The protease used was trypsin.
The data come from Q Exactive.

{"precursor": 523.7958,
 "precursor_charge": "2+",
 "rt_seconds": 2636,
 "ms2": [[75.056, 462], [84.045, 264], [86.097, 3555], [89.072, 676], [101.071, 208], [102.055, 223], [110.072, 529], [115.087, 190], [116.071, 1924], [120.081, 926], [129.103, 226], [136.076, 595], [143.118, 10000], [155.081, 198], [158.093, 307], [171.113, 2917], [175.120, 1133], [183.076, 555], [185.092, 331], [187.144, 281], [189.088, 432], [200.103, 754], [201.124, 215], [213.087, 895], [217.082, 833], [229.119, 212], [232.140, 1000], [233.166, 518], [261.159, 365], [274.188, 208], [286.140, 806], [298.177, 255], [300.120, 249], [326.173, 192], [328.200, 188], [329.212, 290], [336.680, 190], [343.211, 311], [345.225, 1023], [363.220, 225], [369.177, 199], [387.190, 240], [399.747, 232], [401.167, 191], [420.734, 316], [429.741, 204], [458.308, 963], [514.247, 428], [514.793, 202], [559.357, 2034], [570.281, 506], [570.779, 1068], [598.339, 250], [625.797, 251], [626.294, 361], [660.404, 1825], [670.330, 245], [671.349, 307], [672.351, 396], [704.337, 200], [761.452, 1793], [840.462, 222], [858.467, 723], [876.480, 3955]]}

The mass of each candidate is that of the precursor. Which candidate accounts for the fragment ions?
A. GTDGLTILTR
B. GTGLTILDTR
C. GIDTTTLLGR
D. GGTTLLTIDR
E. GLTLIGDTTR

C fits best. Matching the b and y ions to the spectrum gives 1 for A, 1 for B, 11 for C, 1 for D and 3 for E.

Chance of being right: 0.99
Peaks accounted for: immonium L/I = 86.097, a2 = 143.118, y1-NH3 = 158.093, b2 = 171.113, y1 = 175.120, internal DT-CO = 189.088, internal ID-CO = 201.124, internal DT = 217.082, internal ID = 229.119, y2 = 232.140, b3 = 286.140, y3-NH3 = 328.200, y3 = 345.225, b4-H2O = 369.177, b4 = 387.190, y8-H2O++ = 429.741, y4 = 458.308, precursor-H2O++ = 514.793, y5 = 559.357, y6 = 660.404, y7 = 761.452, y8-H2O = 858.467, y8 = 876.480